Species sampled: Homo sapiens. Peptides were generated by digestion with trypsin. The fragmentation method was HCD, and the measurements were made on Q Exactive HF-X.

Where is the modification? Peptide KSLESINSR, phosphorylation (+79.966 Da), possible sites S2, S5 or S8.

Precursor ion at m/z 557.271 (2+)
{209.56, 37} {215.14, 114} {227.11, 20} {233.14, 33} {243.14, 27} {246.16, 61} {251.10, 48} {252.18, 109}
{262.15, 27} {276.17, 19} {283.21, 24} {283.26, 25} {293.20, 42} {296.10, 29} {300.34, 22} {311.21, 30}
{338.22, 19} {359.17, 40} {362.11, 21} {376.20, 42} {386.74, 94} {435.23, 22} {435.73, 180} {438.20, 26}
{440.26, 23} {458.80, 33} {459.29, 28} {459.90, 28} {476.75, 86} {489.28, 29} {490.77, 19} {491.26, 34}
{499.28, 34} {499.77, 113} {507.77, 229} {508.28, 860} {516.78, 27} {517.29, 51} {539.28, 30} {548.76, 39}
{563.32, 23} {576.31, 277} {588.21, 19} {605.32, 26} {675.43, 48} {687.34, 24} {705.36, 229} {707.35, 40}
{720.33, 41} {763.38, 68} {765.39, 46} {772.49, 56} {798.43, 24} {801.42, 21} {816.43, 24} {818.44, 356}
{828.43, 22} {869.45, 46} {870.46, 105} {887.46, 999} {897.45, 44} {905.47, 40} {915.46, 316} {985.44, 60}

site: S2 | peptide: KS[Phospho]LESINSR. The signal assigned to y5 at 576.31, y6 at 705.36 and y7 at 818.44 is compatible with S2 and not with S5. The evidence from y5 at 576.31, y6 at 705.36 and y7 at 818.44 fits S2 and not S8.

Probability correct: 0.99
Fragment annotation:
y2: 262.15
y3: 376.20
y4: 489.28
y5: 576.31
y6: 705.36
y7: 818.44
y8: 985.44
b2: 296.10
y3-NH3: 359.17
y6-H2O: 687.34
y8-H3PO4: 887.46
b3-H3PO4: 311.21
b4-H3PO4: 440.26
b6-H2O: 720.33
precursor-H3PO4++: 508.28
precursor-NH3++: 548.76
int LE-CO: 215.14
int LE: 243.14